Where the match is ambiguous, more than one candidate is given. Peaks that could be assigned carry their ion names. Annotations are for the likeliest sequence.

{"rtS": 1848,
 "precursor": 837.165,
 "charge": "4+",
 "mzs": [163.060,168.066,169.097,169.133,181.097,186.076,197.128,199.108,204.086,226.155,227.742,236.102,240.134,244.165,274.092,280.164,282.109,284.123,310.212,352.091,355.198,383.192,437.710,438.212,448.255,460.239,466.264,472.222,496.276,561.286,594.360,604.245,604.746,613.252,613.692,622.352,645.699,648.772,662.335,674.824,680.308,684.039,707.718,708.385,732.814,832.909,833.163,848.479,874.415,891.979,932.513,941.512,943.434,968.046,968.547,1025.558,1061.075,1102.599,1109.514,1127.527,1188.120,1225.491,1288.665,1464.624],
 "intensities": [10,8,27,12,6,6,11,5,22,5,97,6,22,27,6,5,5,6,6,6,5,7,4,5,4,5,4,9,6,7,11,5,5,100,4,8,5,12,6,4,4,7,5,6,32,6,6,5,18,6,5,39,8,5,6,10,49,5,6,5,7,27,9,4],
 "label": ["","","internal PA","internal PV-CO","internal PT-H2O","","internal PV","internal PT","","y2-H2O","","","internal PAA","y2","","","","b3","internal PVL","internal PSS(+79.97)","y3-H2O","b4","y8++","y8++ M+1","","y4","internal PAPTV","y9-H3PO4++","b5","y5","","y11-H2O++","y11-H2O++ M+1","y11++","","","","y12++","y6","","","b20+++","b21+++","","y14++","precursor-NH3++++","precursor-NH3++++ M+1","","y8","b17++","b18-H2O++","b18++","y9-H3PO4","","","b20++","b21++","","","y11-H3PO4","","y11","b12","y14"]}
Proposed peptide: ADPVLLNNHSNLKPAPTVPAAPSS(+79.97)PDTTSEPK
Confidence in the match: 0.90
Matched intensity: 69% | Cleavages seen: 13 of 31 | Residues the ladder does not order: A1-P3, L6-L12, K13-T17, P19-A20, P22-S24, P25-D26, S29-E30, P31-K32

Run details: The protease here was trypsin. Method used for fragmentation: HCD.